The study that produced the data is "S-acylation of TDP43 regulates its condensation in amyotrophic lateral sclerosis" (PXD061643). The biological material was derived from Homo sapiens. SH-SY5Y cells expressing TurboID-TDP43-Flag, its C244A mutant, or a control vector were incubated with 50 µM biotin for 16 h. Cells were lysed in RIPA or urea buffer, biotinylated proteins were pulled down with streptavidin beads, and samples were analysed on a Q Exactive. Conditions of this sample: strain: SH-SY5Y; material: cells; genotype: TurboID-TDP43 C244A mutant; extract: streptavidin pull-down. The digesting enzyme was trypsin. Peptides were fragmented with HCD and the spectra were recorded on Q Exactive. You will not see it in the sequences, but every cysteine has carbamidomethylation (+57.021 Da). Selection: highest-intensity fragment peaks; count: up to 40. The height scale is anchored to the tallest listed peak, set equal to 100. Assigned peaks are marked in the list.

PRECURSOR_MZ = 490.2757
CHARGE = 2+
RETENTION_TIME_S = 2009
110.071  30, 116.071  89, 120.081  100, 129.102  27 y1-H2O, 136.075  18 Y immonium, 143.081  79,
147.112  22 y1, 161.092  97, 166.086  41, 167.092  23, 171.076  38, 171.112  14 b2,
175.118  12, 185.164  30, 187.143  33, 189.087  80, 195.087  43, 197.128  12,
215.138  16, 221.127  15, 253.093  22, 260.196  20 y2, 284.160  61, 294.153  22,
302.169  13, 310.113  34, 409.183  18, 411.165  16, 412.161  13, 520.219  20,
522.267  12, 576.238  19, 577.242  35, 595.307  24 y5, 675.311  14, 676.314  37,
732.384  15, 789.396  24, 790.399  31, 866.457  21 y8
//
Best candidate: IGTIYGDLK (0.85) or other (0.15)
Mods: none | Mass error: -1.8 ppm | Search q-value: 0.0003 | From protein: Alanine--tRNA ligase, cytoplasmic (AARS1, P49588) | Position in protein: 576-584 | Specificity: one end was not made by the enzyme | Order not fixed by the main ion series: T3-I4, Y5-D7